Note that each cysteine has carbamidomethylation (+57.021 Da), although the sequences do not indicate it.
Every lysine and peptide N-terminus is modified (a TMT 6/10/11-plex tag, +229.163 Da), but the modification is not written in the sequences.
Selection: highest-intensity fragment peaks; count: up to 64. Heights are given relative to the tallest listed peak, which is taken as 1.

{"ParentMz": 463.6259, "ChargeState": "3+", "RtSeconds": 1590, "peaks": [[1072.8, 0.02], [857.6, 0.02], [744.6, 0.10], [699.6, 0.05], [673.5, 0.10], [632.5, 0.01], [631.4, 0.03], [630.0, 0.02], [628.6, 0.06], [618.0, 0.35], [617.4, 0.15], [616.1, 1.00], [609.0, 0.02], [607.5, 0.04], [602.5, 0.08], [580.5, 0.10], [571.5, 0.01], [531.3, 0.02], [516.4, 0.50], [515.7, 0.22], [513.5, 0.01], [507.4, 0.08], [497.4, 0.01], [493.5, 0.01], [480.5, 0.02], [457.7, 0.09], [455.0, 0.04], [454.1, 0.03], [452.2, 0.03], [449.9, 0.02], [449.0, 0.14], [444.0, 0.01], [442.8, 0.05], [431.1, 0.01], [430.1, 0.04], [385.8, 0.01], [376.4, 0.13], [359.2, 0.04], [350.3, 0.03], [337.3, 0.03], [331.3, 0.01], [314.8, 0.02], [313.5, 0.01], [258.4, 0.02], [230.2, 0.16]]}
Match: EATAAALRK (0.99)
Mods: only the fixed ones; Mass error: +0.4 ppm; Residues the ladder does not order: E1-A4
Peak annotations: 515.7: y_8++ or y_2-NH3 | 376.4: y_1 | 673.5: b_5 | 744.6: b_6 | 457.7: precursor-H2O+++ | 602.5: b_4 | 628.6: y_3-NH3 | 699.6: y_4-NH3 | 337.3: b_5++ | 857.6: b_7

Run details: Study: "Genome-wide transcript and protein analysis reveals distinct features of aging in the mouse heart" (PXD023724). organism=Mus musculus. Sample details: strain: Diversity Outbred; material: heart; mixed in run: 10 mice of ages 6, 12 and 18 months, both sexes. Proteins were subjected to digestion with trypsin. Instrument and fragmentation method: Orbitrap Fusion, CID. Expect fragment mass errors of up to 0.5 m/z.